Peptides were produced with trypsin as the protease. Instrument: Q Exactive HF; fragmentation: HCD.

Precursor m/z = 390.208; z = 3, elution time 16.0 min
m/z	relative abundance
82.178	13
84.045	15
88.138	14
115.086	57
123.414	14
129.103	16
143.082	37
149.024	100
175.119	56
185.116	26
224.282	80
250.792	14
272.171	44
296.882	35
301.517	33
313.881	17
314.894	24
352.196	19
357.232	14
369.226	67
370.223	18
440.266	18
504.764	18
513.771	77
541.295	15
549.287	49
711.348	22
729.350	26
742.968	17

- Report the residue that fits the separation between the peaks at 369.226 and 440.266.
  Gap 71.040: alanine (A), residue mass 71.037.

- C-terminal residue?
  It is arginine (R).

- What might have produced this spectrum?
  AAERAETAPPR
Chance of being right: 0.99

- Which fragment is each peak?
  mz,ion
84.045,immonium E-H2O
115.086,a2
143.082,b2
175.119,y1
185.116,y3^2
272.171,y2
352.196,y3-NH3
369.226,y3
440.266,y4
504.764,y9-H2O^2
513.771,y9^2
549.287,y10^2
711.348,b7-H2O
729.350,b7

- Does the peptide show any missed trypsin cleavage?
  Yes; the enzyme missed 1, after R4.

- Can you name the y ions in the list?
  y1, y2, y3, y4, y9 and y10.

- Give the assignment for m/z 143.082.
  The m/z 143.082 peak is b2, meaning the first 2 residues (AA), charge 1+.